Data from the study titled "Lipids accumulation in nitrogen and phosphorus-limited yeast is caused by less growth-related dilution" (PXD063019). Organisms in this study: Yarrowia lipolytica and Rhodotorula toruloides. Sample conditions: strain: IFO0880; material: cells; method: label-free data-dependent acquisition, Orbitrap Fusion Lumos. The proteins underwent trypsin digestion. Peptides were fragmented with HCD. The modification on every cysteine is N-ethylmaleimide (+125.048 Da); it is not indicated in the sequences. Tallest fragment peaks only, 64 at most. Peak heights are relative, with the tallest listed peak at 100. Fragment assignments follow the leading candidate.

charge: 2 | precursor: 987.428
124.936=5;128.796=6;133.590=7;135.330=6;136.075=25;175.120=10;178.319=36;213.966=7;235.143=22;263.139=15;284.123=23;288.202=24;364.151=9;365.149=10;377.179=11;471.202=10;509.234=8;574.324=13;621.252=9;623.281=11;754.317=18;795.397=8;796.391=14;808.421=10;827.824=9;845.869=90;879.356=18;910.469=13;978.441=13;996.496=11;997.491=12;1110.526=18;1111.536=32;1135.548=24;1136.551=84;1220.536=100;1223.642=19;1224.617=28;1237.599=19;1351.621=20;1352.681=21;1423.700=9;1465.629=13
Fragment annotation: y12 1220.54; y17^2 845.87; b3 284.12; y9 879.36; b8 754.32; y14 1465.63; b7 623.28; int(PGANM) 471.20; y1 175.12; b6 509.23
Sequences that fit:
1) PGEPGANMPMLSGGMGEGER, probability 90%
Modifications: none; Theoretical neutral mass: 1972.8441 Da; Explained intensity: 35%; Backbone bonds with an ion: 6 of 19; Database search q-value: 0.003; Protein match: Uncharacterized protein (AAT19DRAFT_12807, A0A2T0ACQ0); Precursor neutral mass: 1972.841 Da; Stretches of unproven order: P1-E3, P4-A6, P9-L11, S12-E19